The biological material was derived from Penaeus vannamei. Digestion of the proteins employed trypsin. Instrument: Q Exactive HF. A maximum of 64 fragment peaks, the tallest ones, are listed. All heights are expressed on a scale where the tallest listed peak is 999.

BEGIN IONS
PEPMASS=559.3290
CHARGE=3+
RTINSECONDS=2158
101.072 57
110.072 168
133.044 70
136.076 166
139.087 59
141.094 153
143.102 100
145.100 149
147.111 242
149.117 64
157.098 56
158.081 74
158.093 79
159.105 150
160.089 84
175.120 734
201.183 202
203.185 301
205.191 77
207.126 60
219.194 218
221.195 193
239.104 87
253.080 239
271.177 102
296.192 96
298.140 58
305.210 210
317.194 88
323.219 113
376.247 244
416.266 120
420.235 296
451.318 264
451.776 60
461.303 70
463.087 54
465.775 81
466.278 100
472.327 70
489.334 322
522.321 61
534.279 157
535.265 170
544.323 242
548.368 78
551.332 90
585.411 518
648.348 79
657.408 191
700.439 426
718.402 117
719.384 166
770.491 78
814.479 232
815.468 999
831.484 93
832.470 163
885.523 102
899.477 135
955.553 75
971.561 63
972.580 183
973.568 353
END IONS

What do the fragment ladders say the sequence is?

The 3+ precursor ion, m/z 559.3290, has neutral mass 1674.965 Da.

y series, C-terminal residue first, counted from water plus a proton (19.018):
y1 175.120: +156.102 = R
y3 317.194: +142.074 = possibly A + A
y4 416.266: +99.072 = V
y5 544.323: +128.057 = Q
y6 657.408: +113.085 = L/I
y7 770.491: +113.083 = L/I
y8 885.523: +115.032 = D
Subtract the last y ion from the whole peptide (MH+): 790.45 = a gap, not read here

Together the steps give <gap 790.45>DLLQV<gap 142.074>R, with each open stretch written as its mass. Any L could be I.

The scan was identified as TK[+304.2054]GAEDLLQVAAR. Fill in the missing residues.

TK[+304.2054]GAE weighs 790.449, for the gap of 790.45.
AA weighs 142.074, for the gap of 142.074.
The whole peptide comes to 1674.957 Da, against 1674.965 measured.

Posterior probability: 0.99
What each peak is: {"175.120": "y1", "544.323": "y5", "657.408": "y6", "416.266": "y4", "885.523": "y8", "296.192": "b3^2+", "317.194": "y3", "158.093": "y1-NH3", "770.491": "y7", "101.072": "imm(Q)"}